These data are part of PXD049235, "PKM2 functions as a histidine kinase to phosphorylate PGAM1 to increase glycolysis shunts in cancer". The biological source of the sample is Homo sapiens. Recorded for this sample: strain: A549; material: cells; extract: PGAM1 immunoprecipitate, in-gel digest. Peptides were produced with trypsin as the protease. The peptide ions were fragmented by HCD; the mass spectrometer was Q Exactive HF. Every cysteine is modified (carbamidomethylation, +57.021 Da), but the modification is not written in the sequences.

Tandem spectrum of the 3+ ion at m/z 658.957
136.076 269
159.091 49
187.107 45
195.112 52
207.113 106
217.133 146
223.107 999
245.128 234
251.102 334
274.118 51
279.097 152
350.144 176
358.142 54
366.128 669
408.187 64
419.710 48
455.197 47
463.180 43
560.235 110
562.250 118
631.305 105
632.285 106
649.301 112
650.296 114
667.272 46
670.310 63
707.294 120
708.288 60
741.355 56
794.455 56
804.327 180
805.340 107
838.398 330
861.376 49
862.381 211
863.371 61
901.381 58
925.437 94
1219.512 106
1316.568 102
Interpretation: SYDVPPPPMEPDHPFYS
Certainty: probable, 90%
Explained intensity: 68% | Bond coverage: 7 of 16
Matched peaks:
650.30,y(5)+
862.38,y(7)+
1219.51,y(10)+
1316.57,y(11)+
251.10,b(2)+
366.13,b(3)+
562.25,b(5)+
632.29,y(5)-H2O+
223.11,a(2)+
195.11,int PP
217.13,int PF-CO
245.13,int PF
279.10,int YD
350.14,int PDH
358.14,int PME
455.20,int PPME
649.30,int PPPPME
136.08,immonium Y